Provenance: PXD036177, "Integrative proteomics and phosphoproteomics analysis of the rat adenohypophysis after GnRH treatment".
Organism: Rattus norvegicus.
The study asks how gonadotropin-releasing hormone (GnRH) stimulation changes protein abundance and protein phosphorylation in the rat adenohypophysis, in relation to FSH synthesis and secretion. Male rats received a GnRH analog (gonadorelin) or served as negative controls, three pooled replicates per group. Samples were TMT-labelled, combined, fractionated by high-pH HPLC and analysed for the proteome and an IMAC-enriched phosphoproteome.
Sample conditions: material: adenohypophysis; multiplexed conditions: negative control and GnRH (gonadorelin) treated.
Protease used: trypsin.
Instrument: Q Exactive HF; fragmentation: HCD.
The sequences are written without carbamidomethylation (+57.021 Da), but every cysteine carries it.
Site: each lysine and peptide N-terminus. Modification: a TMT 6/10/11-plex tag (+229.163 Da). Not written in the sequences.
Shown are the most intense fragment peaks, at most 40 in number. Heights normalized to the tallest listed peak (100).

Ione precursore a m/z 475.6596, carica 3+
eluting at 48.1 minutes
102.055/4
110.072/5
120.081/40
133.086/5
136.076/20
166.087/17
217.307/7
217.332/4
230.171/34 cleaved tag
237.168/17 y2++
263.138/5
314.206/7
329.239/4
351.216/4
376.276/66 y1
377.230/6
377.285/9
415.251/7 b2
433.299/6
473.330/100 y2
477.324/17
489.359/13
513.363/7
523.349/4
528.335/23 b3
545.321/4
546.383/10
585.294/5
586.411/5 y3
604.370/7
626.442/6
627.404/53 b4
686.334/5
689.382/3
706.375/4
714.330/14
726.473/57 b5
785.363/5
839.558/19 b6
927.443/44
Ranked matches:
- NAIVVLIPK: 99%
Modifications: only the fixed ones; Calculated mass: 1423.9532 Da; Intensity explained: 57%; Protein: DIS3 homolog, exosome endoribonuclease and 3'-5' exoribonuclease (Dis3, F7EPZ4); Order not shown by the fragments: N1-A2